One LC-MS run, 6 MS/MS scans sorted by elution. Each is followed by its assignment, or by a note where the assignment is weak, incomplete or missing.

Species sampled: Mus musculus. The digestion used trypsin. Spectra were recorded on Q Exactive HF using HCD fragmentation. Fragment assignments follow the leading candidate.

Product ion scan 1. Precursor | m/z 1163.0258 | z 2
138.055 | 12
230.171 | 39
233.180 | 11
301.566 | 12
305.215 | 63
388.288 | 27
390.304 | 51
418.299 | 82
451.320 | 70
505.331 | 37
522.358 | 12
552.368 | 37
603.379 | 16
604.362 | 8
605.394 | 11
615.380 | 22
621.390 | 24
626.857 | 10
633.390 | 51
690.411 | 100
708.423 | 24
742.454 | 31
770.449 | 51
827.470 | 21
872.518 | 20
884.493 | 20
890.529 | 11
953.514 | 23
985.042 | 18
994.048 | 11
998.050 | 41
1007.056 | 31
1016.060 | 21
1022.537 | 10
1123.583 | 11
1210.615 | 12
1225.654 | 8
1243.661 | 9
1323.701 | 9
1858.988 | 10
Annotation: y1 at 451.320, y2 at 552.368, b1 at 418.299, b2 at 505.331, b3 at 633.390, b4 at 770.449, b5 at 827.470, b6 at 884.493, y3-H3PO4 at 621.390, y4-H3PO4 at 708.423, b3-H2O at 615.380, b7-H3PO4 at 953.514, a1 at 390.304, a3 at 605.394, a4 at 742.454, whole tag at 305.215
First choice: (tmtpro)-ISQHGGS(ph)S(ph)TSLSS(ph)TK(tmtpro)
Certainty: 20%
Competing matches: (tmtpro)-ISQHGGS(ph)STS(ph)LSS(ph)TK(tmtpro) 20%; (tmtpro)-ISQHGGS(ph)ST(ph)SLSS(ph)TK(tmtpro) 15%; (tmtpro)-ISQHGGSS(ph)TS(ph)LSS(ph)TK(tmtpro) 15%
These differ only in where the modification sits.

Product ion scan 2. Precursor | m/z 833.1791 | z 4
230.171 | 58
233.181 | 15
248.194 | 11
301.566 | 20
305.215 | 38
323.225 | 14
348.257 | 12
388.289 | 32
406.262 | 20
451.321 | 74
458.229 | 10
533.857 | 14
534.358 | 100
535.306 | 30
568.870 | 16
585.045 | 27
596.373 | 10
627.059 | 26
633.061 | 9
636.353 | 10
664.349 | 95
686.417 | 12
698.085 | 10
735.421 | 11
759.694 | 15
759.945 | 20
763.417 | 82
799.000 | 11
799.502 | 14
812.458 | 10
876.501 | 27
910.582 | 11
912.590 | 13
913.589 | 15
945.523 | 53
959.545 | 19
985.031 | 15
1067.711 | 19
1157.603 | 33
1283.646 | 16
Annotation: y1 at 451.321, y4 at 1067.711, y4++ at 534.358, b1 at 406.262, b2 at 535.306, b3 at 664.349, b4 at 763.417, b5 at 876.501, y5-H3PO4++ at 568.870, b6-H3PO4 at 945.523, b8-H3PO4 at 1157.603, a3 at 636.353, a4 at 735.421, whole tag at 305.215
First choice: (tmtpro)-TEEVLS(ph)PDGS(ph)PSK(tmtpro)S(ph)PSK(tmtpro)K(tmtpro)
Certainty: 75%
Competing matches: (tmtpro)-TEEVLS(ph)PDGSPS(ph)K(tmtpro)S(ph)PSK(tmtpro)K(tmtpro) 15%
These differ only in where the modification sits.

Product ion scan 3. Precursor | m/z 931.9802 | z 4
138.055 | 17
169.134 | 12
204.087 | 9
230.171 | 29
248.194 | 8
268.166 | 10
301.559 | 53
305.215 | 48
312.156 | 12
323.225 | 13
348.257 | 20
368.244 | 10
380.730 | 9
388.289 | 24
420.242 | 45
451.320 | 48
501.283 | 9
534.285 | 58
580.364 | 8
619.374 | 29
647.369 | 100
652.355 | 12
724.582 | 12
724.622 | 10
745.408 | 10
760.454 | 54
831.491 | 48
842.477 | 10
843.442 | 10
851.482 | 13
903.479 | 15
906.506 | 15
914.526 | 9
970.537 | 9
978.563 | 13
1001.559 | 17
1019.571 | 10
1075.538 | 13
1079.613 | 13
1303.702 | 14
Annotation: y1 at 451.320, y3++ at 368.244, b1 at 420.242, b2 at 534.285, b3 at 647.369, b4 at 760.454, b5 at 831.491, b7 at 1019.571, y6-H3PO4 at 978.563, y7-H3PO4 at 1079.613, y9-H3PO4 at 1303.702, y9-H3PO4++ at 652.355, y13-H3PO4++ at 851.482, b6-H2O at 914.526, b7-H2O at 1001.559, a3 at 619.374, int(PVD) at 312.156, whole tag at 305.215
First choice: (tmtpro)-DNIIATSPVDSNHQQATLLSHTSSS(ph)QRK(tmtpro) picked at isotope +1
Certainty: 45%
Competing matches: (tmtpro)-DNIIATSPVDSNHQQATLLSHTSS(ph)SQRK(tmtpro) picked at isotope +1 25%; (tmtpro)-DNIIATSPVDSNHQQATLLSHTS(ph)SSQRK(tmtpro) picked at isotope +1 15%
These differ only in where the modification sits.

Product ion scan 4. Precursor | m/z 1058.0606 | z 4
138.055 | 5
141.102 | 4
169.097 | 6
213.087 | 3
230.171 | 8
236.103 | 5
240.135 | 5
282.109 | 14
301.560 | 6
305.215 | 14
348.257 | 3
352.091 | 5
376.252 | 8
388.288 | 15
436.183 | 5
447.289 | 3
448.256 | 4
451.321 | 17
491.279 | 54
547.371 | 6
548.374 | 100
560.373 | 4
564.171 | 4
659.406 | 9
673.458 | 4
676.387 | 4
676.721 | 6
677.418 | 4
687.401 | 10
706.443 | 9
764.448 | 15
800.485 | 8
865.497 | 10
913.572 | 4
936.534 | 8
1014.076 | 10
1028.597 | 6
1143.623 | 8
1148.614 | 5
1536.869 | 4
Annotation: y1 at 451.321, y2 at 548.374, y3 at 677.418, y4 at 764.448, y5 at 865.497, y6 at 936.534, y8 at 1148.614, b1 at 376.252, b2 at 491.279, b4 at 687.401, b5 at 800.485, b6 at 913.572, b7 at 1028.597, y3-H2O at 659.406, a1 at 348.257, int(PA-CO) at 141.102, int(PA) at 169.097, int(DP) at 213.087, int(PAA) at 240.135, whole tag at 305.215
First choice: (tmtpro)-ADPVLLN(deam)NHS(ph)NLK(tmtpro)PAPTVPAAPSSPDATSEPK(tmtpro)
Certainty: 80%

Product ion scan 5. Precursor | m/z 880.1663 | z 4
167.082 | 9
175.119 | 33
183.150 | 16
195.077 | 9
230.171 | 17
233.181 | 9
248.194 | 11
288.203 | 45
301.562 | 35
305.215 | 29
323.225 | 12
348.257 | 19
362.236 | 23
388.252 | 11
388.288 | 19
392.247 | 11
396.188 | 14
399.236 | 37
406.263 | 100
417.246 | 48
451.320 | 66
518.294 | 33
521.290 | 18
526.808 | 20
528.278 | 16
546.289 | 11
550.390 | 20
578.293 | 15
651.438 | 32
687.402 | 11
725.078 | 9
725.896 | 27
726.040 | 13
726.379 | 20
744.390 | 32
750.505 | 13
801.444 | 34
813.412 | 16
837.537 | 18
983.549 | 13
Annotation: y1 at 451.320, y2 at 550.390, y3 at 651.438, y4 at 750.505, y5 at 837.537, b1 at 392.247, b2 at 521.290, whole tag at 305.215
First choice: (tmtpro)-SES(ph)T(ph)S(ph)EFK(tmtpro)PGHS(ph)LHDLSVTVK(tmtpro)
Certainty: 60%

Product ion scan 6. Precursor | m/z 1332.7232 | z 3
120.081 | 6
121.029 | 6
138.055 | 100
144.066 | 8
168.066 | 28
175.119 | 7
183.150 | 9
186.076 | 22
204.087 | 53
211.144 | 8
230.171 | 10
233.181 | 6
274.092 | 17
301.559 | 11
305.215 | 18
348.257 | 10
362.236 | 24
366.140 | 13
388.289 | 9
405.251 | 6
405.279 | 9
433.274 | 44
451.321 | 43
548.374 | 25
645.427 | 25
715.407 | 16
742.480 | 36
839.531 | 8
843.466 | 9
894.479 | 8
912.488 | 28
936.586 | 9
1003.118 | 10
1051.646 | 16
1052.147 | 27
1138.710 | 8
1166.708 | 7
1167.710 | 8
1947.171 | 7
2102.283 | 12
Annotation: y1 at 451.321, y2 at 548.374, y3 at 645.427, y4 at 742.480, y5 at 839.531, y6 at 936.586, y17++ at 1003.118, y18 at 2102.283, y18++ at 1051.646, b1 at 362.236, b2 at 433.274, b5 at 715.407, b6 at 843.466, b7-H3PO4 at 912.488, a2 at 405.279, int(PL-CO) at 183.150, int(PL) at 211.144, int(LPPP) at 405.251, whole tag at 305.215, y18++ isotope at 1052.147
First choice: (tmtpro)-GAPGQQS(ph)PGGM(ox)DSPLLPPPLPLLRPGGAPPPPPK(tmtpro) picked at isotope +1
Certainty: 80%
Competing matches: (tmtpro)-GAPGQQSPGGM(ox)DS(ph)PLLPPPLPLLRPGGAPPPPPK(tmtpro) picked at isotope +1 10%
These differ only in where the modification sits.